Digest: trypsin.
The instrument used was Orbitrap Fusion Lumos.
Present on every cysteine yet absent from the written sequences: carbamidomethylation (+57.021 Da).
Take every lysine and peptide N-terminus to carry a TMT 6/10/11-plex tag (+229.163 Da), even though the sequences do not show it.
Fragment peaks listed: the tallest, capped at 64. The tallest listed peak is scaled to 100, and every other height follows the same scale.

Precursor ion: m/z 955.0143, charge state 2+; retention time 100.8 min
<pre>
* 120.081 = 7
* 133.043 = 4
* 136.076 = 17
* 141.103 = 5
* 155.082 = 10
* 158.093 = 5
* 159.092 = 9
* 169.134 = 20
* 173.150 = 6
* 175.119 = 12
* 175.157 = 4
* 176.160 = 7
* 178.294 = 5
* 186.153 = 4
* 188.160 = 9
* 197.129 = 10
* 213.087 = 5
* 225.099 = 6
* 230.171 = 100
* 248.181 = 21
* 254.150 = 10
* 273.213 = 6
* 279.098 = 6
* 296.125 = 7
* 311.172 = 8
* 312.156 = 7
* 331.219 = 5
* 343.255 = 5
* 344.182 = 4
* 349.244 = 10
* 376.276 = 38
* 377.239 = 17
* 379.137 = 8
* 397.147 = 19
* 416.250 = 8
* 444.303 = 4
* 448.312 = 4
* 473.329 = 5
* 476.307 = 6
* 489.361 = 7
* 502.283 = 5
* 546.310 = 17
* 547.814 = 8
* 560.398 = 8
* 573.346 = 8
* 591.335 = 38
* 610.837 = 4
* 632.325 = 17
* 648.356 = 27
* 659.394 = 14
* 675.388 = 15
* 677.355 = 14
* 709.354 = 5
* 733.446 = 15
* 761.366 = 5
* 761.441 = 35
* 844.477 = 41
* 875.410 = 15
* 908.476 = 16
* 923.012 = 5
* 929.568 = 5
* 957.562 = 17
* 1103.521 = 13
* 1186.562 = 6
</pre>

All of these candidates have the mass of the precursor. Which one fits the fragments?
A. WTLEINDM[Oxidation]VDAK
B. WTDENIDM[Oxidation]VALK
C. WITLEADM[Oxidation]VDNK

Which one? B, WTDENIDM[Oxidation]VALK. Looking at matched b and y ions, we get 2 for A, 8 for B and 2 for C.

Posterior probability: 99%
Peak labels: y1 376.276, y2 489.361, y3 560.398, b1 416.250, b3 632.325, b4 761.366, b5 875.410, b7 1103.521, b8-CH4SO 1186.562, precursor-CH4SO(2+) 923.012, imm W 159.092, intact tag 230.171